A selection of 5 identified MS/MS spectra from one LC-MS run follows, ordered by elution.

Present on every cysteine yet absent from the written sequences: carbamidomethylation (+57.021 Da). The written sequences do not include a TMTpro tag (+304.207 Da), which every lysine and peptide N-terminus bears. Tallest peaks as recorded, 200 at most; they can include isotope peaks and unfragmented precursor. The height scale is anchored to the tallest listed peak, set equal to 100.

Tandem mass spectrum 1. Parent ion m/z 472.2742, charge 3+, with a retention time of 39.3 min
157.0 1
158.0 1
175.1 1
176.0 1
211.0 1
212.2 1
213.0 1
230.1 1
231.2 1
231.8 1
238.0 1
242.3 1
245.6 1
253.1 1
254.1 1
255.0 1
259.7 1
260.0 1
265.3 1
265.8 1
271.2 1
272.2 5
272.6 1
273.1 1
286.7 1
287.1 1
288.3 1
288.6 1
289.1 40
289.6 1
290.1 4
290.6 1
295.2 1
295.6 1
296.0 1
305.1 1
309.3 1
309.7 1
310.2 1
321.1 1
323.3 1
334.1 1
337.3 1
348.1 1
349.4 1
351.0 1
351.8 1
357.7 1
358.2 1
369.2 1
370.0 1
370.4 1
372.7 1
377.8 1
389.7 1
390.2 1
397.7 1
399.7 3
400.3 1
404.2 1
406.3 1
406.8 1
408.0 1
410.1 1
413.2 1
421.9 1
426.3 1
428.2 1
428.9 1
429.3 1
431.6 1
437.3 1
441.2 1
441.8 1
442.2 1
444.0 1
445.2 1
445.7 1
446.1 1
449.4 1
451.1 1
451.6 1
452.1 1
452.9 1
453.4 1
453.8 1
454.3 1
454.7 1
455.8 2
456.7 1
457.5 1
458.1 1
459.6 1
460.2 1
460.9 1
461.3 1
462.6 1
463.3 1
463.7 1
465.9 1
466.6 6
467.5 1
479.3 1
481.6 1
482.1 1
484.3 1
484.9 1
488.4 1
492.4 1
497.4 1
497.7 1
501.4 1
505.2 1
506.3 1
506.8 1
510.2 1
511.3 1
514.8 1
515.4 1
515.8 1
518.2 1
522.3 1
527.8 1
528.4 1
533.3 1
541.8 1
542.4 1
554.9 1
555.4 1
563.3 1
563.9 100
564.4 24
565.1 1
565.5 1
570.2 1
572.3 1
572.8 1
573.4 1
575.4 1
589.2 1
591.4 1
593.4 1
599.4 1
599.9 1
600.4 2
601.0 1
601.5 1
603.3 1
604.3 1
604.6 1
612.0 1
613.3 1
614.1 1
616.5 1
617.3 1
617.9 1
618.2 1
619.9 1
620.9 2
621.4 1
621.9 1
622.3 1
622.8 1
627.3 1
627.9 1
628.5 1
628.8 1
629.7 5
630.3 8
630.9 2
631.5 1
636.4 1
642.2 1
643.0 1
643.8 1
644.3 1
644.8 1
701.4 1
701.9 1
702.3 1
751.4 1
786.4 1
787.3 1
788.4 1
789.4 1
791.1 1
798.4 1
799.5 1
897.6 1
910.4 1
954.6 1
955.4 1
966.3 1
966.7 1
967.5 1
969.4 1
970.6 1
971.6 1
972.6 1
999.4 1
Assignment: RGVPPVTDNR
Reliability: 0.90
Neutral mass: 1413.801 Da | Order not fixed by the main ion series: R1-V3, P4-V6, T7-D8, N9-R10
Fragment ions: 272.2 -> y2-NH3 | 289.1 -> y2 | 399.7 -> y7^2 | 455.8 -> b6^2 | 466.6 -> prec-H2O^3 | 563.9 -> b8^2

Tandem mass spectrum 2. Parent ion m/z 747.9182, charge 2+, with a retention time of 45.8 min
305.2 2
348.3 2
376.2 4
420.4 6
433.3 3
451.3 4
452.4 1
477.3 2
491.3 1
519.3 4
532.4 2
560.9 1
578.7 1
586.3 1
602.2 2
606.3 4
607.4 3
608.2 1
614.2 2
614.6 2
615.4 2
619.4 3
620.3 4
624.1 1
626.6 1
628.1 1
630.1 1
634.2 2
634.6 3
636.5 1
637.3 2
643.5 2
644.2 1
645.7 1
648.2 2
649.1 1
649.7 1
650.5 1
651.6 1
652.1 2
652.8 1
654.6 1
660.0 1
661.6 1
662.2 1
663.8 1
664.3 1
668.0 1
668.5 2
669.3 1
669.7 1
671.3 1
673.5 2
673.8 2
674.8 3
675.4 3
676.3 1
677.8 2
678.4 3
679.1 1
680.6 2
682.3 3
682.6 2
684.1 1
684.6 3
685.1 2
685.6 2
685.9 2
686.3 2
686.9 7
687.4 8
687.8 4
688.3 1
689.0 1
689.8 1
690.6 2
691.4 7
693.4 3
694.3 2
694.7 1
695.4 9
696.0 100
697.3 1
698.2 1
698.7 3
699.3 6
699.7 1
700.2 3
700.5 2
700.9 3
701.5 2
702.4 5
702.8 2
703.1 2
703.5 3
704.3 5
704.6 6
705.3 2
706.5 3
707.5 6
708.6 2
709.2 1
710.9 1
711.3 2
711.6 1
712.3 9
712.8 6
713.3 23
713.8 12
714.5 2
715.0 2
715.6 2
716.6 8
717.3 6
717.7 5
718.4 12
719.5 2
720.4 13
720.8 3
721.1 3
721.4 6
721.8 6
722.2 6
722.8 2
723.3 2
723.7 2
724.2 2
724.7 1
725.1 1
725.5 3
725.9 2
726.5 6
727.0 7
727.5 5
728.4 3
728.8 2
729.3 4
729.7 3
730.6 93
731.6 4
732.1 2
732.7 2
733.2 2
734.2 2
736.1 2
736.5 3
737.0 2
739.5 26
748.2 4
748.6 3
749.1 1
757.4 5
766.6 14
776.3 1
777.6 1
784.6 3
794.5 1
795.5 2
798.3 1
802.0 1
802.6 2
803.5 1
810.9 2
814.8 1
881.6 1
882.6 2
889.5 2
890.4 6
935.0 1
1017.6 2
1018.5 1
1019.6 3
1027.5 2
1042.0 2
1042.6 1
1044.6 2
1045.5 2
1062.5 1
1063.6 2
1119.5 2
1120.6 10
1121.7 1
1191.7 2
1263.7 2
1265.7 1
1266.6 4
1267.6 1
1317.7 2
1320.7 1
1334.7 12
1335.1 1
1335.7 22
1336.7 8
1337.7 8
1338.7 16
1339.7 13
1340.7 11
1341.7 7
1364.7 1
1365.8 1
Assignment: ATESTSYK
Reliability: 0.90
Neutral mass: 1493.822 Da | Order not fixed by the main ion series: S6-Y7
Fragment ions: 376.2 -> b1 | 451.3 -> y1 | 452.4 -> y1 13C | 477.3 -> b2 | 606.3 -> b3 | 675.4 -> b4-H2O | 676.3 -> b4-H2O 13C | 693.4 -> b4 | 701.5 -> y3

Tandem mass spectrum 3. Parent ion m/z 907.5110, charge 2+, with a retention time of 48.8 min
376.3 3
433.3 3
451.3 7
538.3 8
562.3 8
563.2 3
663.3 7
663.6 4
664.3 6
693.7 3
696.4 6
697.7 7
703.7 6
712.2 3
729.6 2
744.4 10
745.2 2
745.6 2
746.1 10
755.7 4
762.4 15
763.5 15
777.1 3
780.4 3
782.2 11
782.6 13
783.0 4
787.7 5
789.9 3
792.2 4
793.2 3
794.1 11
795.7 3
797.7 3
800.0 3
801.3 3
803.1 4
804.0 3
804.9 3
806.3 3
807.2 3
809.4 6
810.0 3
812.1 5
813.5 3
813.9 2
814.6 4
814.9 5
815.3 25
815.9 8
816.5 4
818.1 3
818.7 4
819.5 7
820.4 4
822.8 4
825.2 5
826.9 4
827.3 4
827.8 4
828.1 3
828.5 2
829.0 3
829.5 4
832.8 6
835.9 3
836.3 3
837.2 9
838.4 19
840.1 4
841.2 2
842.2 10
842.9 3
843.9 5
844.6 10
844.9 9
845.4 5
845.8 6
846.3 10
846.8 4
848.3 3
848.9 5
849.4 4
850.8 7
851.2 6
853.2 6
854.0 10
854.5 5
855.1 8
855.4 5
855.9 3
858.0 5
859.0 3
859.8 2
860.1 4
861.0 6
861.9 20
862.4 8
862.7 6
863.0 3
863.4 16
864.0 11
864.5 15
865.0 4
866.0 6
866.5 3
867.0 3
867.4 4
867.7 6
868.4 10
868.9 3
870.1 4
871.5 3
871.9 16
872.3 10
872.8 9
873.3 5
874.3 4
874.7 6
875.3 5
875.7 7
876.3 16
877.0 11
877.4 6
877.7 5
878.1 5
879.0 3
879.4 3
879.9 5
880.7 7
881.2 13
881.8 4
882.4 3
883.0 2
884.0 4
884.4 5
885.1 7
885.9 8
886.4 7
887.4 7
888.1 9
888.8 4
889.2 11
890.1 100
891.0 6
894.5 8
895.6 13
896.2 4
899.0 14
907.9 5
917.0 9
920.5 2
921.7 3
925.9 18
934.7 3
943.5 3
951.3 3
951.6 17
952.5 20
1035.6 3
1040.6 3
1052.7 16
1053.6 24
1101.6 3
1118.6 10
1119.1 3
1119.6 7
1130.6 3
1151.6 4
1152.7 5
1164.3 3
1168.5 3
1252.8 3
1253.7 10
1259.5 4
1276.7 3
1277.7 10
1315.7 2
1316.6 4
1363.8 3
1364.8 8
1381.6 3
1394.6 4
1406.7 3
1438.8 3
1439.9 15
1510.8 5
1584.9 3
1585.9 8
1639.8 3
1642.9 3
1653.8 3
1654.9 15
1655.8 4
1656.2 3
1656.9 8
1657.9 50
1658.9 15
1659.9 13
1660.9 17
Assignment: AGETVTGPTGTSK
Reliability: 0.90
Neutral mass: 1813.007 Da | Order not fixed by the main ion series: G2-E3, P8-T9, G10-T11
Fragment ions: 376.3 -> b1 | 451.3 -> y1 | 538.3 -> y2 | 562.3 -> b3 | 563.2 -> b3 13C | 663.3 -> b4 | 696.4 -> y4 | 744.4 -> b5-H2O | 745.2 -> b5-H2O 13C | 762.4 -> b5 | 863.4 -> b6 | 894.5 -> y6 | 920.5 -> b7 | 951.6 -> y7 | 1052.7 -> y8 | 1118.6 -> b9 | 1252.8 -> y10 | 1276.7 -> b11 | 1438.8 -> y12

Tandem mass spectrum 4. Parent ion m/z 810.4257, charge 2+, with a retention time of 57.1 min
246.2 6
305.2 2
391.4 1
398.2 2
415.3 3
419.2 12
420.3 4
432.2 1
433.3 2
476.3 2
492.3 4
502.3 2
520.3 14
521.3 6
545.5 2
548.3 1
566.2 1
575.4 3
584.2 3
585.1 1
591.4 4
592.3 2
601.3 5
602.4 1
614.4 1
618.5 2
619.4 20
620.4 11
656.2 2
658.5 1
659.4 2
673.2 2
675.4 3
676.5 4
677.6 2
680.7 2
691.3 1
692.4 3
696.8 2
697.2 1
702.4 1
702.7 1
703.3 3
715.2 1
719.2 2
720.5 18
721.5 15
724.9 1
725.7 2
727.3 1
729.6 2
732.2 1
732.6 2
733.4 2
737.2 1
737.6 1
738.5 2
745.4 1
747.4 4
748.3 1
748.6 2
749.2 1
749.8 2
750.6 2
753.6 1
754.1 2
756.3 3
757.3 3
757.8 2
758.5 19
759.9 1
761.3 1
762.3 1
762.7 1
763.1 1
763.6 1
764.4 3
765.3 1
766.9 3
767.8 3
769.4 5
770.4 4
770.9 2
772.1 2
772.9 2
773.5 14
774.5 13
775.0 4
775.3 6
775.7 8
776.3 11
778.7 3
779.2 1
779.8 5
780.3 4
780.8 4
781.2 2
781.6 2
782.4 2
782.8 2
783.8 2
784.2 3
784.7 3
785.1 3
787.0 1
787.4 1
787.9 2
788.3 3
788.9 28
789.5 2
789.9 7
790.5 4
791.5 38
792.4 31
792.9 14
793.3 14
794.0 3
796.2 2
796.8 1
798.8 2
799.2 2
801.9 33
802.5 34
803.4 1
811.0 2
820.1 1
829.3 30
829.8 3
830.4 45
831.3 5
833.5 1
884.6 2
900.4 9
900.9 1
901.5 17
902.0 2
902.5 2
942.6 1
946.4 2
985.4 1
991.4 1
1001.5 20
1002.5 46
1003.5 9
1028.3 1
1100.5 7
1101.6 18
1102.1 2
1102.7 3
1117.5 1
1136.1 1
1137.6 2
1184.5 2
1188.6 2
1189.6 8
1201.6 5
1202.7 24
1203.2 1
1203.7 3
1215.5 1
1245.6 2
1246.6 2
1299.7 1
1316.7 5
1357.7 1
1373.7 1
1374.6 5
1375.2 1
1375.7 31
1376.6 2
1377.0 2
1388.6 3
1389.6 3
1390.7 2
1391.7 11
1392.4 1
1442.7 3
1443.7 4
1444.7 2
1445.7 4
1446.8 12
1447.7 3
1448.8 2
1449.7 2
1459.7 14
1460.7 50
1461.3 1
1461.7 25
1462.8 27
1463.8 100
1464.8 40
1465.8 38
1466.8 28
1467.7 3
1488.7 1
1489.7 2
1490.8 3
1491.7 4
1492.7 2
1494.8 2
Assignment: NTVTAPGGWGEAR
Reliability: 0.99
Neutral mass: 1618.837 Da | Order not fixed by the main ion series: P6-G7, G10-E11
Fragment ions: 246.2 -> y2 | 419.2 -> b1 | 420.3 -> b1 13C | 492.3 -> a2 | 520.3 -> b2 | 521.3 -> b2 13C | 591.4 -> a3 | 619.4 -> b3 | 675.4 -> y6 | 692.4 -> a4 | 703.3 -> b4-NH3 | 720.5 -> b4 | 773.5 -> b5-H2O | 791.5 -> b5 | 801.9 -> prec-H2O^2 | 829.3 -> y8 | 900.4 -> y9 | 1001.5 -> y10 | 1002.5 -> b8 | 1003.5 -> b8 13C | 1100.5 -> y11 | 1188.6 -> b9 | 1201.6 -> y12 | 1374.6 -> b11 | 1445.7 -> b12

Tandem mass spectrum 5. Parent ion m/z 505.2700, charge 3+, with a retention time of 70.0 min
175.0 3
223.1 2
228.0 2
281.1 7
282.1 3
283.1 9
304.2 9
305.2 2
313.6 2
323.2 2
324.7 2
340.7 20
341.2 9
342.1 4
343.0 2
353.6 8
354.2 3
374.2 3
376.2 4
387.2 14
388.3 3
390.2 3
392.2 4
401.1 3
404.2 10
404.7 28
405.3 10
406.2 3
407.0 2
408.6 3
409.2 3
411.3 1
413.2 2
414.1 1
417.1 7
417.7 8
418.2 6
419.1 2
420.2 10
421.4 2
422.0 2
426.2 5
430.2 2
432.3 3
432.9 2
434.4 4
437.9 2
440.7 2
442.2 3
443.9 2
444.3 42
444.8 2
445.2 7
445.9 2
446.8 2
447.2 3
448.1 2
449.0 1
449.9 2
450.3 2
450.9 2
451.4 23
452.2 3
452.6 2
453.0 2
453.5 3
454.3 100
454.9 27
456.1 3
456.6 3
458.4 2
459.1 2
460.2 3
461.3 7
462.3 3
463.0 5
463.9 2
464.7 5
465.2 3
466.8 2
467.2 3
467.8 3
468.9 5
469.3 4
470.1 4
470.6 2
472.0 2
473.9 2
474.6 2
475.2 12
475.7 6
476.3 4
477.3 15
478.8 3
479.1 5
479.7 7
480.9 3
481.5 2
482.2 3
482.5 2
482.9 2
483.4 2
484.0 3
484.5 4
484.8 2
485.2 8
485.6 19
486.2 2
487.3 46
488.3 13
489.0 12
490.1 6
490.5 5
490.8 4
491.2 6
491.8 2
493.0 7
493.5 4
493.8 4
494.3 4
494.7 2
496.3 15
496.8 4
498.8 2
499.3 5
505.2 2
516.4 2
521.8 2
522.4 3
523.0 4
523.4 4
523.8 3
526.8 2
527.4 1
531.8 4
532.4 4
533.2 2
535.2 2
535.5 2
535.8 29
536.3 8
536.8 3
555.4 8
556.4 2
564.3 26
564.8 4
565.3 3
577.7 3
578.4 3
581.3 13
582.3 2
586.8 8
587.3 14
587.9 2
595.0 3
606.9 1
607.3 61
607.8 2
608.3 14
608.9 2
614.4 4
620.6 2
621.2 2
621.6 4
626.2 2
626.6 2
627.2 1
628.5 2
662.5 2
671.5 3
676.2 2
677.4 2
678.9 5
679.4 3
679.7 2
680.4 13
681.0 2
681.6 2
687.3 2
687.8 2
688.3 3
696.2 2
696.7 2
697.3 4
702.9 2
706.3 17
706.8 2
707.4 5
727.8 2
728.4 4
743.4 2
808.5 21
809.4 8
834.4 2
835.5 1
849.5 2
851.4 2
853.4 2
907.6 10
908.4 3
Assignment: FEVQVYGPDR
Reliability: 0.99
Neutral mass: 1512.788 Da | Order not fixed by the main ion series: F1-E2, P8-R10
Fragment ions: 304.2 -> y5^2 | 353.6 -> y6^2 | 387.2 -> y3 | 388.3 -> y3 13C | 417.7 -> y7^2 | 444.3 -> y4 | 454.3 -> b5^2 | 535.8 -> b6^2 | 555.4 -> b7-H2O^2 | 564.3 -> b7^2 | 581.3 -> b2 | 582.3 -> b2 13C | 607.3 -> y5 | 680.4 -> b3 | 706.3 -> y6 | 808.5 -> b4 | 809.4 -> b4 13C | 834.4 -> y7 | 835.5 -> y7 13C | 907.6 -> b5 | 908.4 -> b5 13C

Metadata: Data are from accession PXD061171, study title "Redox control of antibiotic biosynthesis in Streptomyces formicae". The sample is from Streptomyces formicae. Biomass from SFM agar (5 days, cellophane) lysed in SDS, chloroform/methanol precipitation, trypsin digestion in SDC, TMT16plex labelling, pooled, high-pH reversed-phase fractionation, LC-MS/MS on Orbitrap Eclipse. Recorded for this sample: material: whole-cell biomass; medium: SFM agar; time: 5 days growth. Digestion: trypsin. Spectra from Orbitrap Eclipse, fragmentation method CID. Fragment tolerance: 0.5 m/z.